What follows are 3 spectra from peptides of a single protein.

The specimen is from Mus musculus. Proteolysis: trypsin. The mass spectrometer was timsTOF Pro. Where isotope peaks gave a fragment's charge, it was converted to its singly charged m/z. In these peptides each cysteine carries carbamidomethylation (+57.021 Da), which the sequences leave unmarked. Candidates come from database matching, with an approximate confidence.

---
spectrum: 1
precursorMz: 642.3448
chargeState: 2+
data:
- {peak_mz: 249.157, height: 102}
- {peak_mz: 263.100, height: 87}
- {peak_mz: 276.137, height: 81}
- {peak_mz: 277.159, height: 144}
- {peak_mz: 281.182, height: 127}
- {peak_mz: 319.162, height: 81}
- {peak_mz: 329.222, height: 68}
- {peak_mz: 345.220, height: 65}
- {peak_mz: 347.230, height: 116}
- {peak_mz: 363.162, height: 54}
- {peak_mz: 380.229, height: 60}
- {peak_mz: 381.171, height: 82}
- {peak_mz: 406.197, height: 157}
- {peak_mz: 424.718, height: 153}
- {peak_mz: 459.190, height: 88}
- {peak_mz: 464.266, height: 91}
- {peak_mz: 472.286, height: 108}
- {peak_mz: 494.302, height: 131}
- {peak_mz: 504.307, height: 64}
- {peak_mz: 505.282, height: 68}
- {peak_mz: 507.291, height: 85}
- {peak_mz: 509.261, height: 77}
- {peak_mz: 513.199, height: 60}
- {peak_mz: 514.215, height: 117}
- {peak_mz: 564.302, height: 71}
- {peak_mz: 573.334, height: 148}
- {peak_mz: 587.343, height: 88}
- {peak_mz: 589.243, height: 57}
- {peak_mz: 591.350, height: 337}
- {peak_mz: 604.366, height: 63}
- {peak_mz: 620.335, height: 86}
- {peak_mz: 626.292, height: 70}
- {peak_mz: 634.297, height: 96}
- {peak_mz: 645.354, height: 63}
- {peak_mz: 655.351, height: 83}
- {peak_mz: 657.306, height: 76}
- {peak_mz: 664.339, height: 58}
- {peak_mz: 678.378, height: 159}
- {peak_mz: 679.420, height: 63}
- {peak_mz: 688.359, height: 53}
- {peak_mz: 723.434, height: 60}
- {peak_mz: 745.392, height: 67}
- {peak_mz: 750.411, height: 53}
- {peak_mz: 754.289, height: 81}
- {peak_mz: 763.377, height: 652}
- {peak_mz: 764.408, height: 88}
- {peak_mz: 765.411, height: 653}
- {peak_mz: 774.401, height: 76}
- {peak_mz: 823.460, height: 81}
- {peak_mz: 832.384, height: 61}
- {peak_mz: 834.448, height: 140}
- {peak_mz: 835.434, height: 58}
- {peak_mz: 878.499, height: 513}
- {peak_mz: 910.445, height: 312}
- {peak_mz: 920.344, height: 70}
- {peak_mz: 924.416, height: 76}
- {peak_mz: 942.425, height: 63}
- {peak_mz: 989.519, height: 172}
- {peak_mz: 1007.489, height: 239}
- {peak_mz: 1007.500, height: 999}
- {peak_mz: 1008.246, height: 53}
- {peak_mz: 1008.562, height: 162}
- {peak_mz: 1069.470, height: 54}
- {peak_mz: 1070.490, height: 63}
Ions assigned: {"347.230": "y3", "494.302": "y4", "591.350": "y5", "678.378": "y6", "765.411": "y7", "878.499": "y8", "277.159": "b2", "406.197": "b3", "329.222": "y3-18", "573.334": "y5-18", "989.519": "y9-18", "249.157": "a2"}
Top hit: YLELSSPFLSK [99%]

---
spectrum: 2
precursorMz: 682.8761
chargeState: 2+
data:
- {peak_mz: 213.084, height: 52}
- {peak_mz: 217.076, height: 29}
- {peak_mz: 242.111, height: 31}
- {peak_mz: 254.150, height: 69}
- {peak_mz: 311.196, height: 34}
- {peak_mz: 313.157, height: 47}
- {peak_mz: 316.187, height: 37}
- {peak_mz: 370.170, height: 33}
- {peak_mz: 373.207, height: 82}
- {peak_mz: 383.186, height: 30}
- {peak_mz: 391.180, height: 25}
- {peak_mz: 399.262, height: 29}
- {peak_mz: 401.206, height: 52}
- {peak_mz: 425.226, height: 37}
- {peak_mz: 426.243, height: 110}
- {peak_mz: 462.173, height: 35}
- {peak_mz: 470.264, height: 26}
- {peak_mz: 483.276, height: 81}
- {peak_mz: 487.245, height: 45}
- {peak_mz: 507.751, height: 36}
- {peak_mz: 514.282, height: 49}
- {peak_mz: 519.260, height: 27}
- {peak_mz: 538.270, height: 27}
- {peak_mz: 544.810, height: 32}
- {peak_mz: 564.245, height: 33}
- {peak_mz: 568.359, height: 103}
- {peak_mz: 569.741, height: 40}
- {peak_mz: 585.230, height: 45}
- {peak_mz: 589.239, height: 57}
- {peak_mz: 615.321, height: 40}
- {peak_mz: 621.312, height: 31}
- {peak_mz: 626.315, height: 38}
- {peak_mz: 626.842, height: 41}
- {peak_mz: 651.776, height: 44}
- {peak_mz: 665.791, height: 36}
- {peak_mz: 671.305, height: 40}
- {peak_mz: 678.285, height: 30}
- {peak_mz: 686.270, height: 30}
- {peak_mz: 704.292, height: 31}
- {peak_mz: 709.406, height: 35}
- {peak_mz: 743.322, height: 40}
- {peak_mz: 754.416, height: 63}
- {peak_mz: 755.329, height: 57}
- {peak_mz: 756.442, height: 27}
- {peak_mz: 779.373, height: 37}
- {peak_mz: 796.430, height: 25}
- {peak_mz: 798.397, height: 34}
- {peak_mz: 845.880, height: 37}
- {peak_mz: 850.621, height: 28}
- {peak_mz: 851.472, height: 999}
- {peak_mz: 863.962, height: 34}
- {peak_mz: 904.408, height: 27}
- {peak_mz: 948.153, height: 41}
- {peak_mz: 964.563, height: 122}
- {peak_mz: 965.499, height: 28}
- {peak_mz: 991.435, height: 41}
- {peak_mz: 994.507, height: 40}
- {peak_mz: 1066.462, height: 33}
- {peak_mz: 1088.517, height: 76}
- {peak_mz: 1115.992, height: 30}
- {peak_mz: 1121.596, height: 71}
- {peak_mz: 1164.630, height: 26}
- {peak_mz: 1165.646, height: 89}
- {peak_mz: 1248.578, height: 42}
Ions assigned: {"568.359": "y5", "754.416": "y7", "851.472": "y8", "426.243": "y8^2+", "964.563": "y9", "1164.630": "y11", "401.206": "b4", "514.282": "b5", "1121.596": "b11", "254.150": "b3-18", "383.186": "b4-18", "373.207": "a4"}
Top hit: LSAELPADRPAPK [99%]

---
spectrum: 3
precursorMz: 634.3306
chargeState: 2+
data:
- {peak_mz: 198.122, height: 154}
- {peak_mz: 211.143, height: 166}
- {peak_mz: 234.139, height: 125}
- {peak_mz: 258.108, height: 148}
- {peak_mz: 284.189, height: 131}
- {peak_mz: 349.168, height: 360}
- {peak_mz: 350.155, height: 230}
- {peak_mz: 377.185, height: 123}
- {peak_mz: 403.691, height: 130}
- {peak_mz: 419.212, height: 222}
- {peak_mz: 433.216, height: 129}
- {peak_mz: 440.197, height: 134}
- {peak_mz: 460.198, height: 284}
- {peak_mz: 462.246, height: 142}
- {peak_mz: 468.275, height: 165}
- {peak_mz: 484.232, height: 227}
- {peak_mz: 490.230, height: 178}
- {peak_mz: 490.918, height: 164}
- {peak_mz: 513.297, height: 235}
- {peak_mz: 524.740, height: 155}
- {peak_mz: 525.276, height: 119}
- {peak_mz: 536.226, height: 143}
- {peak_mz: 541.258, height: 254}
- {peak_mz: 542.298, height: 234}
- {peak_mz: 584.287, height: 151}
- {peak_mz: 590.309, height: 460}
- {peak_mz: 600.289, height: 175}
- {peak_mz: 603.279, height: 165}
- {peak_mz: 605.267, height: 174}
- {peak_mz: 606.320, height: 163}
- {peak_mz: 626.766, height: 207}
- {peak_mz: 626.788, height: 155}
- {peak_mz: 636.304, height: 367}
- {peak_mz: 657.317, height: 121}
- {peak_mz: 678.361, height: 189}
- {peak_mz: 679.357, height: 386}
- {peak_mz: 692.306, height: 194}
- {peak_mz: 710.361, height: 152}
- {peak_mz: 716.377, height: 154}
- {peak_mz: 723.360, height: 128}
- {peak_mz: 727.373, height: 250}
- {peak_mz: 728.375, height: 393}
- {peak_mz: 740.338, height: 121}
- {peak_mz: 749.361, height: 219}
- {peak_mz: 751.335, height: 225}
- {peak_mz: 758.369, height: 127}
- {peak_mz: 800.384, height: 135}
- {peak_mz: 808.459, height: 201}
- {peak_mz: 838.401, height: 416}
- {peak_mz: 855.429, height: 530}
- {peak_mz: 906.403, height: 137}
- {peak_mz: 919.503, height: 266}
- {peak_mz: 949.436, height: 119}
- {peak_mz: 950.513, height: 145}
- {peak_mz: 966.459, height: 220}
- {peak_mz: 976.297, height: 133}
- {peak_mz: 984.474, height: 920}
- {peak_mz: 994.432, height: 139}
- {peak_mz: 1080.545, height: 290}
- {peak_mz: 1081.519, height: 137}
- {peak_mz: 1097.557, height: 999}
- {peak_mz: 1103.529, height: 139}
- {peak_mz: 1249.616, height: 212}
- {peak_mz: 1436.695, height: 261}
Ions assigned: {"349.168": "y3", "590.309": "y5", "727.373": "y6", "855.429": "y7", "984.474": "y8", "1097.557": "y9", "678.361": "b6", "919.503": "b8", "460.198": "y4-17", "710.361": "y6-17", "838.401": "y7-17", "419.212": "y7-18^2+", "966.459": "y8-18", "484.232": "y8-17^2+", "1080.545": "y9-17", "1103.529": "b10-18", "258.108": "internal EQ"}
Top hit: GLLEQHLQDSK [99%]

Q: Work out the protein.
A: Nesprin-2 (Syne2, Q6ZWQ0).